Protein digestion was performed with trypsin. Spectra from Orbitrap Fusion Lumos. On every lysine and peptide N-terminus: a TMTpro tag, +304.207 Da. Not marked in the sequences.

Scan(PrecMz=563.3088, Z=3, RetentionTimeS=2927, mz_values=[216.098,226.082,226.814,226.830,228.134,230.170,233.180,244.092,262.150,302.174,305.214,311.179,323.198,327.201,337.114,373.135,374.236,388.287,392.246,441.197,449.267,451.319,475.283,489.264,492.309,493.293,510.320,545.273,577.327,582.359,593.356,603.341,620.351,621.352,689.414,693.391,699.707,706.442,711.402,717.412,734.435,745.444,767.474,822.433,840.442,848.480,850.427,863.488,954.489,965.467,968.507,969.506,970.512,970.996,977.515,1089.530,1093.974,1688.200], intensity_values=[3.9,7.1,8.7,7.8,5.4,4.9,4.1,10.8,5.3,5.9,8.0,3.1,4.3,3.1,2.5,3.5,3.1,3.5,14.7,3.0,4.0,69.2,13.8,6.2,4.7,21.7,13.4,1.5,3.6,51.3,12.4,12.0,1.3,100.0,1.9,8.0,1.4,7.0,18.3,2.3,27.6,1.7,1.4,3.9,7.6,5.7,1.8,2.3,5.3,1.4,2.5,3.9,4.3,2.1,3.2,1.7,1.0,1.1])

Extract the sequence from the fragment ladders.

The neutral mass of the precursor (m/z 563.3088, 3+) is 1686.905 Da.

Series: y; read from: C-terminus; start: water plus a proton (19.018):
y1 451.319: +432.301 = K(+304.21)
y2 582.359: +131.040 = M
y3 711.402: +129.043 = E
y4 840.442: +129.040 = E
y5 954.489: +114.047 = N
Subtract the last y ion from the whole peptide (MH+): 733.42 = a stretch that the mass alone does not identify

b fragments, read from the N-terminus, starting with one proton (1.007):
b1 392.246: +391.239 = S with the terminal +304.21
b2 493.293: +101.047 = T
b3 621.352: +128.059 = Q
b4 734.435: +113.083 = L/I
b5 848.480: +114.045 = N
b6 977.515: +129.035 = E
Between the last b ion and the whole peptide (MH+ - H2O): 692.39 = a stretch that the mass alone does not identify

So the match is STQINEEMK, and its mass works out to 1686.911 Da. Telling L from I takes more than these masses.

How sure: 99%
Fragment assignments:
mz,ion
451.32,y1
582.36,y2
711.40,y3
840.44,y4
954.49,y5
392.25,b1
493.29,b2
621.35,b3
734.44,b4
848.48,b5
977.52,b6
693.39,y3-H2O
822.43,y4-H2O
475.28,b2-H2O
603.34,b3-H2O
717.41,b4-NH3
1089.53,b7-NH3
593.36,a3
706.44,a4
216.10,internal-NE-CO
226.08,internal-NE-H2O
228.13,internal-IN
244.09,internal-NE
373.14,internal-NEE
305.21,tag ion